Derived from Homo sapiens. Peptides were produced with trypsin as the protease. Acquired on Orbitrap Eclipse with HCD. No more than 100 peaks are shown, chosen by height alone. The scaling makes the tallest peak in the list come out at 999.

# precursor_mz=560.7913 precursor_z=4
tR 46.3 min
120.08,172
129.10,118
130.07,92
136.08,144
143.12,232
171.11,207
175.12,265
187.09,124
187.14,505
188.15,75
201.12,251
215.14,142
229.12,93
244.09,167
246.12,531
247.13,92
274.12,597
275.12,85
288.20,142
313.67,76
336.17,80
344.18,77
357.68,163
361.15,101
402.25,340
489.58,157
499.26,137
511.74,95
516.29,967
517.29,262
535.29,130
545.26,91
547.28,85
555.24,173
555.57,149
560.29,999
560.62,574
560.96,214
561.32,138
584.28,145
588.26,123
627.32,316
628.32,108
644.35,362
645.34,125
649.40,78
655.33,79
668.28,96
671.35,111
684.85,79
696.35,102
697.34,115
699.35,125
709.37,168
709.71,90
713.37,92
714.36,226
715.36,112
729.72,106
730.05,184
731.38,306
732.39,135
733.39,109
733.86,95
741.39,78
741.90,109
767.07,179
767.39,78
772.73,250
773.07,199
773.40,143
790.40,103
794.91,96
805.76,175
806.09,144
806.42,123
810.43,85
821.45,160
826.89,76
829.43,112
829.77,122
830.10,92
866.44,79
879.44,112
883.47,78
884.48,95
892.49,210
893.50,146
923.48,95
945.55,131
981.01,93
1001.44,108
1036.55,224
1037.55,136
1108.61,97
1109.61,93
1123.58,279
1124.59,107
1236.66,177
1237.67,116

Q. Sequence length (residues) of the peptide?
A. Length: 19 residues.

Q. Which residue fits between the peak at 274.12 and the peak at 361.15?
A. The gap comes to 87.03. The residue that fits is serine (S), residue mass 87.03.

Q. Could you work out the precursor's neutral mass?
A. Multiplying (m/z − 1.00728) by 4 gives a neutral mass of 2239.136 Da.

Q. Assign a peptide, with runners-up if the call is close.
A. SWSPKDKFSYIGLSQNNLR
Assignment confidence: 99%
Other candidates: none found

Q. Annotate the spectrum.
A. {"120.08": "imm(F)", "136.08": "imm(Y)", "175.12": "y(1)", "246.12": "a(2)", "247.13": "a(2) isotope", "274.12": "b(2)", "275.12": "b(2) isotope", "288.20": "y(2)", "357.68": "y(6)-NH3^2+", "361.15": "b(3)", "402.25": "y(3)", "499.26": "y(4)-NH3", "516.29": "y(4)", "517.29": "y(4) isotope", "627.32": "y(5)-NH3", "628.32": "y(5)-NH3 isotope", "644.35": "y(5)", "713.37": "y(6)-H2O", "714.36": "y(6)-NH3", "715.36": "y(6)-NH3 isotope", "731.38": "y(6)", "732.39": "y(6) isotope", "733.39": "y(6) 2nd isotope", "790.40": "b(14)-NH3^2+", "883.47": "y(8)-H2O"}

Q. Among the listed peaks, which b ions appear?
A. b2 and b3.

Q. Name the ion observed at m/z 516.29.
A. The ion at m/z 516.29 is y(4), corresponding to the last 4 residues (NNLR), charge 1+.

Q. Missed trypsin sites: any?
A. Missed cleavages: 2; C-terminal to K5 and K7.

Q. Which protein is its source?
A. Ran-binding protein 9 (RANBP9, Q96S59), residues 168 to 186.